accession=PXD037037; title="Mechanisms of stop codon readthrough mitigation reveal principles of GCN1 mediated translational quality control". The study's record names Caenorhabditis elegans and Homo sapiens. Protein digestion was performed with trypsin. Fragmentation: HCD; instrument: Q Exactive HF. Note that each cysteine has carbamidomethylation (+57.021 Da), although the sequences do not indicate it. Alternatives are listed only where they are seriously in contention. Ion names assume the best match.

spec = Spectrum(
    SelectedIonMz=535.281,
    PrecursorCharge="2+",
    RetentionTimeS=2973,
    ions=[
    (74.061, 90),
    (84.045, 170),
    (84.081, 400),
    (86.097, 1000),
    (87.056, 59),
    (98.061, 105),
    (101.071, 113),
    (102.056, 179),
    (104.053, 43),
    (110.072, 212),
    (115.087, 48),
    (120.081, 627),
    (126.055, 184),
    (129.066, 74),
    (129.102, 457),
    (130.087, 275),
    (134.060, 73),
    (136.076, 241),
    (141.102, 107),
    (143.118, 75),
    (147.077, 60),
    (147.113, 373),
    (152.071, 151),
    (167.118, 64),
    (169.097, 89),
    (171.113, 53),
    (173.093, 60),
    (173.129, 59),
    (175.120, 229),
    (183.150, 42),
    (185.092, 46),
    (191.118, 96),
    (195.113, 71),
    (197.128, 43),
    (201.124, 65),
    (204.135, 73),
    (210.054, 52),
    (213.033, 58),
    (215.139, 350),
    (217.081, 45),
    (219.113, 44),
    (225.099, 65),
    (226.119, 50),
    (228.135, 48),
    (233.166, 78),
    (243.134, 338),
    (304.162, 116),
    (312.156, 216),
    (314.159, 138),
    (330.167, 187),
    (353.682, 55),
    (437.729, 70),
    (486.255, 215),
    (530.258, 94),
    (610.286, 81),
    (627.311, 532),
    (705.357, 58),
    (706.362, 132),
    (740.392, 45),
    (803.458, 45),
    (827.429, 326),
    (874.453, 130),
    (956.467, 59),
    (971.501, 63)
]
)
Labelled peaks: 175.120 (y1) | 304.162 (y2) | 530.258 (y4) | 627.311 (y5) | 314.159 (y5 2+) | 740.392 (y6) | 827.429 (y7) | 956.467 (y8) | 243.134 (b2) | 330.167 (b3) | 610.286 (y5-NH3) | 312.156 (b3-H2O) | 215.139 (a2) | 84.045 (E-H2O immonium) | 86.097 (L/I immonium) | 102.056 (E immonium)
Top candidate: IESLPPEER, confident
PTMs: none; Theoretical neutral mass: 1068.5451 Da; Cleavages seen: 7 of 8; From protein: Cardiolipin synthase (CMP-forming) (crls-1, O01916); Protein's organism: Caenorhabditis elegans; Order not fixed by the main ion series: P6-E7